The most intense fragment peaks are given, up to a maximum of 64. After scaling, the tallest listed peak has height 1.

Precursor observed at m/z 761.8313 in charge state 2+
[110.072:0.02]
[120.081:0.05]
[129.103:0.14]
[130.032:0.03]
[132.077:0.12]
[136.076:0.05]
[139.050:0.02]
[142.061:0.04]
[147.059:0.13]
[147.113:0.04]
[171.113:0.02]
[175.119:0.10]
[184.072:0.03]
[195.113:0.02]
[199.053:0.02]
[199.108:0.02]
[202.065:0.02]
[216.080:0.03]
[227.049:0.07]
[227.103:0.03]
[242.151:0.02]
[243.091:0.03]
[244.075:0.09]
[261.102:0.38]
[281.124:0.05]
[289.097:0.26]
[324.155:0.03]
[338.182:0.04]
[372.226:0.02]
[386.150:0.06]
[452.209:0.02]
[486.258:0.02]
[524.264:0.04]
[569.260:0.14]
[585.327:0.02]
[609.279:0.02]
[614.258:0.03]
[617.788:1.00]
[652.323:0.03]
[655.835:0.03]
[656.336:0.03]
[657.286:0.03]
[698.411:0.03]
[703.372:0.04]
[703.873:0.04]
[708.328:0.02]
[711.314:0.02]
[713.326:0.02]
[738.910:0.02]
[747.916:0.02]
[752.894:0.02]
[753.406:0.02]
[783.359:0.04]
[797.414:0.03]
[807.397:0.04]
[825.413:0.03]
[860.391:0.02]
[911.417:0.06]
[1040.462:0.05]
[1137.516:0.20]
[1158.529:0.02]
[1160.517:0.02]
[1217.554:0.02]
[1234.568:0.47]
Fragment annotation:
- 175.119: y(1)+ +R
- 338.182: y(2)+ +Y
- 524.264: y(3)+ +W
- 652.323: y(4)+ +Q
- 783.359: y(5)+ +M
- 911.417: y(6)+ +Q
- 1040.462: y(7)+ +E
- 1137.516: y(8)+ +P
- 569.260: y(8)++
- 1234.568: y(9)+ +P
- 617.788: y(9)++
- 289.097: b(2)+ +NC[Propionamide]
- 386.150: b(3)+ +P
- 609.279: y(9)-NH3++
- 261.102: a(2)+
- 195.113: int(PP)
- 199.108: int(PE-CO)
- 227.103: int(PE)
- 324.155: int(PPE)
- 614.258: int(PEQMQ)
- 711.314: int(PPEQMQ)
- 136.076: Imm-Y
Sequence: NC[Propionamide]PPEQMQWYR
Estimated probability: 75%

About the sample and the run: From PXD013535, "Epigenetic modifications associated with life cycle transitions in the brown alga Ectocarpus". Organism(s): Ectocarpus siliculosus. Sample conditions: strain: Ec32; material: histones from isolated nuclei; extract: acid-extracted histones, SDS-PAGE gel band, protease digest. The peptides come from proteins digested with trypsin. Instrument: Q Exactive HF-X, HCD.